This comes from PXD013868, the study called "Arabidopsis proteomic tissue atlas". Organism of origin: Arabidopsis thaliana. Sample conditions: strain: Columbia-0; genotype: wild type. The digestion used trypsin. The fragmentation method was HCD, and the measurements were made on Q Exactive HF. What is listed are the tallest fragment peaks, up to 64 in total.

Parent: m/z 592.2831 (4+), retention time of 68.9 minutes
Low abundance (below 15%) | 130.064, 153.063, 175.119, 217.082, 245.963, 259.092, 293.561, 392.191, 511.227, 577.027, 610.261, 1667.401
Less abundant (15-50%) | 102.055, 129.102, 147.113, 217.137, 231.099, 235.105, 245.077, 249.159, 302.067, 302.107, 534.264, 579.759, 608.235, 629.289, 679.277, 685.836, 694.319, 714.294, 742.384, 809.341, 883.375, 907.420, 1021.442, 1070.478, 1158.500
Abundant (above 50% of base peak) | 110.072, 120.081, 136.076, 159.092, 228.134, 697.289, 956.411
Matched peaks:
175.119  y1 +R
714.294  y5
1021.442  y8 +GHI
511.227  y8^2
1158.500  y9 +H
579.759  y9^2
629.289  y10^2 +V
685.836  y11^2 +I
742.384  y12^2 +I
697.289  b7
883.375  b8 +W
608.235  b6-H2O
679.277  b7-H2O
110.072  immonium H
136.076  immonium Y
159.092  immonium W
Peptide: HNTADSAWIIVHGHIYDC[+57.0215]TR - strong, 90%
Formula: C103H152N32O31S | Monoisotopic mass: 2365.1022 Da | Precursor mass error: +0.5 ppm | Matched intensity: 45% | Bonds covered: 8 of 19 | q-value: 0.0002 | Order not fixed by the main ion series: H1-A7, G13-I15, Y16-T19